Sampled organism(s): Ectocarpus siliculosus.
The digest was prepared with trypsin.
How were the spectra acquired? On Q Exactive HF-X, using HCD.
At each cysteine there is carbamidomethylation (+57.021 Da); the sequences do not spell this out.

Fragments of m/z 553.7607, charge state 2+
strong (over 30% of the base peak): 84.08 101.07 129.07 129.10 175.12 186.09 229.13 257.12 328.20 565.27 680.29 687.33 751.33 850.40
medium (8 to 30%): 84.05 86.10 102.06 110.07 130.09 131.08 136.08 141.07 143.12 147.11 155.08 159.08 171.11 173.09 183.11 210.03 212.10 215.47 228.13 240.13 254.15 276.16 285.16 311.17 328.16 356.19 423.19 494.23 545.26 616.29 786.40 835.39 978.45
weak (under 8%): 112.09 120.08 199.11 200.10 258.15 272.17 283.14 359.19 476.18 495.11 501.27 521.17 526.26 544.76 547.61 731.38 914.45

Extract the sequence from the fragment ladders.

At charge 2+, a precursor m/z of 553.7607 gives a neutral mass of 1105.507 Da.

y series, C-terminal end first, starting from the mass of water plus a proton (19.018):
y1 147.11: +128.09 = K
y2 276.16: +129.05 = E
y3 423.19: +147.03 = M(+15.99)
y4 494.23: +71.04 = A
y5 565.27: +71.04 = A
y6 680.29: +115.02 = D
y7 751.33: +71.04 = A
y8 850.40: +99.07 = V
y? 978.45: +128.05 = a gap that could be Q, or A + G
From the final y ion to the whole peptide (MH+): 128.06 = a gap that could be Q, or A + G

Beginning at a proton (1.007), read the b ions from the N-terminus:
b? 129.07: +128.06 = a gap that could be Q, or A + G
b? 186.09: +57.02 = G
b? 257.12: +71.03 = A
b? 356.19: +99.07 = V

Sequence with mass gaps: [128.06 Da]GAVADAAM[+15.9949]EK.

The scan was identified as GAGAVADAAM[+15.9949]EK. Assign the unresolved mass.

128.06 = GA (calculated 128.059)
Total: 1105.507 Da calculated, 1105.507 Da from the precursor.

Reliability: confident
Fragment ions:
y1 +K	147.11
y2 +E	276.16
y3 +M[+15.9949]	423.19
y4 +A	494.23
y5 +A	565.27
y6 +D	680.29
y7 +A	751.33
y8 +V	850.40
y10 +GA	978.45
b2 +GA	129.07
b3 +G	186.09
b4 +A	257.12
b5 +V	356.19
y1-H2O	129.10
y1-NH3	130.09
y5-CH4SO	501.27
y6-CH4SO	616.29
y7-CH4SO	687.33
y8-CH4SO	786.40
y10-CH4SO	914.45
a2	101.07
a4	229.13
a5	328.20
precursor-H2O++	544.76
internal AV-CO	143.12
internal AV	171.11
internal AGA	200.10
internal GAV	228.13
Imm-E-H2O	84.05
Imm-K-NH3	84.08
Imm-E	102.06